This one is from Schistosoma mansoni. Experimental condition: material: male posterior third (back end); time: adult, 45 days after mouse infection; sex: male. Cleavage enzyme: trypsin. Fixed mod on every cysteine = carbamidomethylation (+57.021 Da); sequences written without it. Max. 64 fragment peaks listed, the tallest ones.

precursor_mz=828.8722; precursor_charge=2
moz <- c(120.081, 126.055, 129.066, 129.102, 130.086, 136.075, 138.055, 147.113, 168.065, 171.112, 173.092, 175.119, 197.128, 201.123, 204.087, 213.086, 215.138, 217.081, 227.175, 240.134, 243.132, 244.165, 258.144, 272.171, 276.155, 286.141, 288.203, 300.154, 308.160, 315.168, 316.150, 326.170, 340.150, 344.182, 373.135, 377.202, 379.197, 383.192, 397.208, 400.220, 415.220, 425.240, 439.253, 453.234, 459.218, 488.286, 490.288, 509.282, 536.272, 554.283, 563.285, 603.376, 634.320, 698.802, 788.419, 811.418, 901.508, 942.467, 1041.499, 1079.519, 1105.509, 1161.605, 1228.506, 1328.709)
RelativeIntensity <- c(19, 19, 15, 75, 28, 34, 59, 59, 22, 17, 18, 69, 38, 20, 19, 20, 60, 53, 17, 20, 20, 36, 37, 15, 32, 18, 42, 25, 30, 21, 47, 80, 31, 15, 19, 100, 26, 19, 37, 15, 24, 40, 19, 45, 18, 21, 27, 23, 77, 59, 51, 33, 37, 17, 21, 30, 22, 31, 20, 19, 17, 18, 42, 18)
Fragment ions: 147.113 (y1 +K), 1228.506 (y10), 217.081 (b2 +TD), 316.150 (b3 +V), 129.102 (y1-H2O), 130.086 (y1-NH3), 136.075 (Y immonium)
ID: TDVIPTDNECTTYK
ID confidence: good, 90%
Elemental formula: C69H109N17O28S; Precursor mass error: -3.0 ppm; Matched intensity: 16%; Backbone bonds with an ion: 4 of 13; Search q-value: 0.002; Taxon: Schistosoma mansoni; Measured neutral mass: 1655.730 Da; Order taken from the database: T1-D2, P5-Y13